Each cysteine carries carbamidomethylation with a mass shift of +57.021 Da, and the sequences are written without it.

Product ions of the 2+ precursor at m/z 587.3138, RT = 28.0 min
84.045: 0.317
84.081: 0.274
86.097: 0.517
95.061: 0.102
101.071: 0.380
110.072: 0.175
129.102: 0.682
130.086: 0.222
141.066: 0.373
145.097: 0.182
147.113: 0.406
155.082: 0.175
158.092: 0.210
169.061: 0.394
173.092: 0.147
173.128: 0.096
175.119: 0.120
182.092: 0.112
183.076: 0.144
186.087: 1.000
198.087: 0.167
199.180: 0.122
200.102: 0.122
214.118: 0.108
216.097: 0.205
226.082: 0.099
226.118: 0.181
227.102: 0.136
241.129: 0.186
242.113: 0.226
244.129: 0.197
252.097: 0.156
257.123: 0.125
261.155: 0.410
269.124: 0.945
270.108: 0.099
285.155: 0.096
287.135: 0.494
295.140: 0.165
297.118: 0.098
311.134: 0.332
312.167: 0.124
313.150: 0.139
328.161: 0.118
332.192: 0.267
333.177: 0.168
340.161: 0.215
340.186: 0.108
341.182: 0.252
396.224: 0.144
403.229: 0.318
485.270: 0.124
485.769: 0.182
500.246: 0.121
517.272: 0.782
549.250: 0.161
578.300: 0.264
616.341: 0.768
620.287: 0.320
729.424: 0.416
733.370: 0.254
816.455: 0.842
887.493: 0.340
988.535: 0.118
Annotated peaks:
147.113: y1 +K
261.155: y2 +N
332.192: y3 +A
403.229: y4 +A
517.272: y5 +N
616.341: y6 +V
729.424: y7 +L
816.455: y8 +S
887.493: y9 +A
988.535: y10 +T
186.087: b2 +AN
287.135: b3 +T
129.102: y1-H2O
130.086: y1-NH3
244.129: y2-NH3
500.246: y5-NH3
485.769: y10-H2O²⁺
169.061: b2-NH3
269.124: b3-H2O
270.108: b3-NH3
340.161: b4-H2O
158.092: a2
145.097: int TA-CO
155.082: int TA-H2O
173.092: int TA
198.087: int NT-H2O
214.118: int VN
216.097: int NT
257.123: int NAA
285.155: int VNA
84.081: immonium K-NH3
86.097: immonium L/I
Assignment: ANTASLVNAANK (prob. 99%)
Chemical formula: C48H84N16O18
Mass error: -1.6 ppm
Explained intensity: 66%
Bonds covered: 10 of 11
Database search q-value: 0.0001
Species: Sparus aurata
Neutral mass: 1172.613 Da
Residues whose order the peaks leave open: A1-N2

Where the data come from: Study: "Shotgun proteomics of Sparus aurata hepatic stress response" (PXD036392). The material is from Sparus aurata. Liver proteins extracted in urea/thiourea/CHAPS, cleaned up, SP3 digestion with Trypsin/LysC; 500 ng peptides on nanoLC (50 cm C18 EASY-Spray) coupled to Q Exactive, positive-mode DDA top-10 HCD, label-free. Conditions of this sample: material: liver; trial: net handling; time: 45 days. The proteins underwent trypsin digestion. Instrument = Q Exactive.